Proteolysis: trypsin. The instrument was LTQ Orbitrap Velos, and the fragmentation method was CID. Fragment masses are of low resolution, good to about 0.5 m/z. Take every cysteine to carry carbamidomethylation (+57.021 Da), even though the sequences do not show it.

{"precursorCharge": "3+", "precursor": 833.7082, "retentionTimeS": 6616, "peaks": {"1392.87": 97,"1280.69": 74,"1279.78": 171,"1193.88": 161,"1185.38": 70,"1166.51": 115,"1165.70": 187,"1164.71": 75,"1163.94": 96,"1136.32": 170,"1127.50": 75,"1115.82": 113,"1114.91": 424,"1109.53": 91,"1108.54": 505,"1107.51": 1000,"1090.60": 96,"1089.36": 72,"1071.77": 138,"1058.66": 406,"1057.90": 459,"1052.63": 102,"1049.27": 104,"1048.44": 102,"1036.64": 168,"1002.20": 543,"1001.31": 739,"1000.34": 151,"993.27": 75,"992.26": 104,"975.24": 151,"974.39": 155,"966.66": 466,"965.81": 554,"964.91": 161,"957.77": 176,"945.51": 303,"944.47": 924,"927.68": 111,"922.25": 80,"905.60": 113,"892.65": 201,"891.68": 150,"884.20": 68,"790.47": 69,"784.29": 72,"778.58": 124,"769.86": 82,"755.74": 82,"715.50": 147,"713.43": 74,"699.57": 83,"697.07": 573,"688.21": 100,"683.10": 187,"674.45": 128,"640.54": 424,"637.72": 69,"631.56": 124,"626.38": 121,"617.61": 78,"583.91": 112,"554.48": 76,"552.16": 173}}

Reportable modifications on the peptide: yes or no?
Negative.

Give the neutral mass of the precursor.
Take the m/z, subtract 1.00728, multiply what remains by 3, and you get 2498.103 Da.

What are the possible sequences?
IDELDRYMENLYDNYFEEK
P(correct): 99%

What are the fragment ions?
- 715.50: y5
- 944.47: y7
- 1107.51: y8
- 554.48: y8++
- 957.77: y14++
- 1071.77: y16++
- 1136.32: y17++
- 1193.88: y18++
- 905.60: b7
- 1036.64: b8
- 1165.70: b9
- 1279.78: b10
- 640.54: b10++
- 1392.87: b11
- 697.07: b11++
- 778.58: b12++
- 974.39: b15++
- 1048.44: b16++
- 1090.60: y8-NH3
- 631.56: b10-H2O++
- 884.20: b14-H2O++
- 965.81: b15-H2O++
- 945.51: y7 M+1
- 1108.54: y8 M+1
- 1166.51: b9 M+1
- 1280.69: b10 M+1